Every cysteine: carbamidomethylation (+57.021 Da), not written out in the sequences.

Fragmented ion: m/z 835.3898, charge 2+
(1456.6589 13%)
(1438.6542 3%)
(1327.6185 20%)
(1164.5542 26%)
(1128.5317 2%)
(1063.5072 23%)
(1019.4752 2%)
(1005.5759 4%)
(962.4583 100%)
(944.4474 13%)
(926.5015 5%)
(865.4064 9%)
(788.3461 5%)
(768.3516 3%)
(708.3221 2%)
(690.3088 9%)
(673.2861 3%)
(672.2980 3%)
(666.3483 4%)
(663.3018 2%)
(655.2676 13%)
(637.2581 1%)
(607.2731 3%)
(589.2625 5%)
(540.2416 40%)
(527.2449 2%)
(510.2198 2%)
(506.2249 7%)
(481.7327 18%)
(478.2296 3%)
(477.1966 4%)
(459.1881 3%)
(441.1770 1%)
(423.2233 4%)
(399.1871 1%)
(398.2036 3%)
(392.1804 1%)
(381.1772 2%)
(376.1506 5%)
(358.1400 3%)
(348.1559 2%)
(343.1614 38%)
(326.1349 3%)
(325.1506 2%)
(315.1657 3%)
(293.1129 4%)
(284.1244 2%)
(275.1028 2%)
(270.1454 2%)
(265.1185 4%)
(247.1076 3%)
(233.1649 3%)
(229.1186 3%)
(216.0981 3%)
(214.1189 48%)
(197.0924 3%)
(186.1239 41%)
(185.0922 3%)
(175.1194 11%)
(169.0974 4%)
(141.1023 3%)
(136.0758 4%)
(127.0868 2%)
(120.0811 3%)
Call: NVEYTTPPLN[+0.9840]SYDR
Estimated confidence: high
Formula: C73H108N18O27
Error: +1.1 ppm
Share of listed intensity explained: 86%
Bonds covered: 10 of 13
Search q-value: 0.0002
From protein: Slr0990 protein (slr0990, P74515)
Organism: Synechocystis sp.
Neutral mass: 1668.765 Da
Labelled peaks:
| m/z | ion |
|---|---|
| 136.0758 | immonium Y |
| 175.1194 | y1 |
| 186.1239 | a2 |
| 197.0924 | b2-NH3 |
| 214.1189 | b2 |
| 229.1186 | int(VE) |
| 247.1076 | int(YT-H2O) |
| 265.1185 | int(YT) |
| 275.1028 | int(EY-H2O) |
| 293.1129 | int(EY) |
| 315.1657 | a3 |
| 325.1506 | b3-H2O |
| 326.1349 | b3-NH3 |
| 343.1614 | b3 |
| 392.1804 | int(VEY) |
| 423.2233 | int(PPLN[+0.9840]) |
| 478.2296 | a4 |
| 481.7327 | y8++ |
| 506.2249 | b4 |
| 540.2416 | y4 |
| 589.2625 | b5-H2O |
| 607.2731 | b5 |
| 637.2581 | y5-H2O |
| 655.2676 | y5 |
| 690.3088 | b6-H2O |
| 708.3221 | b6 |
| 768.3516 | y6 |
| 788.3461 | b7-NH3 |
| 865.4064 | y7 |
| 944.4474 | y8-H2O |
| 962.4583 | y8 |
| 1063.5072 | y9 |
| 1164.5542 | y10 |
| 1327.6185 | y11 |
| 1438.6542 | y12-H2O |
| 1456.6589 | y12 |

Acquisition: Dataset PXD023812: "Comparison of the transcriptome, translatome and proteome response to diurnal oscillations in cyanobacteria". organism=Synechocystis sp. PCC 6803 substr. GT-I. Recorded for this sample: strain: PCC 6803 substrain GT-I; material: cells; medium: BG-11; setting: turbidostat photobioreactor, artificial day-night light regime, 7% CO2. The peptides result from digestion with trypsin. Acquisition details: instrument Q Exactive HF, fragmentation HCD.